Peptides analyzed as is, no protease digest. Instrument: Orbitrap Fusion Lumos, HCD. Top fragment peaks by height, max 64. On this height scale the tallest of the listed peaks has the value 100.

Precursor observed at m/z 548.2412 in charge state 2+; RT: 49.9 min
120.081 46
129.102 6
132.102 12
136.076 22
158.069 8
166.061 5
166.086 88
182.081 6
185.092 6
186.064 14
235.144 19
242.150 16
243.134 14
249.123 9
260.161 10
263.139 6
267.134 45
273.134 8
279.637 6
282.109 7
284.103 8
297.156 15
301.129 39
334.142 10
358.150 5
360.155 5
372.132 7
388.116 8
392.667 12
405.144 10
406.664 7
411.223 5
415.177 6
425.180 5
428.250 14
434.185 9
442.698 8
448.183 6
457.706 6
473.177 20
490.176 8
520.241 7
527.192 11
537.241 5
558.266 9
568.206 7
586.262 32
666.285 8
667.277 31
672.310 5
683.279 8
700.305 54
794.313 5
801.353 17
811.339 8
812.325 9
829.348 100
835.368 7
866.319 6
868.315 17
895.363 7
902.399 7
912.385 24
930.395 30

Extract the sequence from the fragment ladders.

The precursor has m/z 548.2412 and charge 2+, which gives a neutral mass of 1094.468 Da.

b series, read from the N-terminus, beginning at a proton (1.007):
b2 301.129: +300.122 = a gap that may be H + Y, or N + W (this step gives no order)
b3 358.150: +57.021 = G
b4 473.177: +115.027 = D
b5 586.262: +113.085 = L/I
b6 700.305: +114.043 = N
b7 829.348: +129.043 = E
b8 930.395: +101.047 = T
Delta (MH+ - H2O - last b): 147.07 = F

Together the steps give [300.122]GDLNETF, with each open stretch written as its mass. L stands for leucine or isoleucine, which have the same mass.

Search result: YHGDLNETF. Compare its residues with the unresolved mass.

300.122 = YH (calculated 300.122)
Calculated mass 1094.467 Da; observed 1094.468 Da.

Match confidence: 99%
Peak assignments: 829.348 (b7) | 166.086 (y1) | 700.305 (b6) | 120.081 (imm F) | 267.134 (y2) | 301.129 (b2) | 586.262 (b5) | 930.395 (b8) | 912.385 (b8-18) | 136.076 (imm Y) | 473.177 (b4) | 801.353 (a7) | 558.266 (a5) | 812.325 (b7-17) | 249.123 (y2-18) | 683.279 (b6-17) | 811.339 (b7-18) | 273.134 (a2) | 902.399 (a8) | 406.664 (b7-17^2) | 457.706 (y8-18^2) | 415.177 (b7^2) | 672.310 (a6) | 358.150 (b3)
Looks chimeric with: VYQEM[+15.9949]PAQL (2+), giving 132.102 (y1) | 260.161 (y2) | 263.139 (b2) | 428.250 (y4) | 520.241 (b4) | 667.277 (b5) | 835.368 (b7)